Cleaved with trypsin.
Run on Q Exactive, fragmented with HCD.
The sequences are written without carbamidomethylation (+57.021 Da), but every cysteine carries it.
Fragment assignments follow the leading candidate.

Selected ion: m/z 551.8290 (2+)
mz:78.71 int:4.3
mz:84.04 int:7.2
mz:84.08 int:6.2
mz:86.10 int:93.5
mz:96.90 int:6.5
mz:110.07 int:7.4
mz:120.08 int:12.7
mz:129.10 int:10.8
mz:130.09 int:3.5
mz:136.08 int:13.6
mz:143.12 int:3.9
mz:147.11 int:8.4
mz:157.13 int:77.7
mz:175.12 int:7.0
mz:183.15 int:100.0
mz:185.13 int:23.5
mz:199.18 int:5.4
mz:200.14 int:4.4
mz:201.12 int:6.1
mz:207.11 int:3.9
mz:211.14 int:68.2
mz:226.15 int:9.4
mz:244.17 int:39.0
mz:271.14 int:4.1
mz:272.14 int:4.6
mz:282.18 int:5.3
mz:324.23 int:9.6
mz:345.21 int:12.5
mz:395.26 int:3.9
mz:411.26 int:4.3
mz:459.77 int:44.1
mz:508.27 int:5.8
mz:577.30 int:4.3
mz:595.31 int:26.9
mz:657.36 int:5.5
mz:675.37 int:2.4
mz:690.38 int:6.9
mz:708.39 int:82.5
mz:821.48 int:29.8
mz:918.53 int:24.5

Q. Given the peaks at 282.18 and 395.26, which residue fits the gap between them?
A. With a residue mass of 113.08, leucine or isoleucine (L/I) matches the gap of 113.08.

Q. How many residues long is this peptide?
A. Its length is 10 residues.

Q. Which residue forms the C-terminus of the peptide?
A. K, lysine.

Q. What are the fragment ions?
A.
m/z 147.11: y1 +K
m/z 244.17: y2 +P
m/z 345.21: y3 +T
m/z 508.27: y4 +Y
m/z 595.31: y5 +S
m/z 708.39: y6 +L
m/z 821.48: y7 +L
m/z 918.53: y8 +P
m/z 459.77: y8++
m/z 185.13: b2 +AL
m/z 282.18: b3 +P
m/z 395.26: b4 +L
m/z 129.10: y1-H2O
m/z 130.09: y1-NH3
m/z 226.15: y2-H2O
m/z 577.30: y5-H2O
m/z 690.38: y6-H2O
m/z 157.13: a2
m/z 183.15: LP-CO internal
m/z 201.12: LS internal
m/z 211.14: LP internal
m/z 324.23: LPL internal
m/z 411.26: PLLS internal
m/z 675.37: PLLSYT internal
m/z 84.08: Imm-K-NH3
m/z 86.10: Imm-L/I
m/z 136.08: Imm-Y

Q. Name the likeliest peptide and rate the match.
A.
- ALPLLSYTPK (firm, 99%)

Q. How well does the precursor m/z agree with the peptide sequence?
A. The error is 0.0 ppm, given a calculated m/z of 551.8290.

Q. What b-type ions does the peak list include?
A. b2, b3 and b4.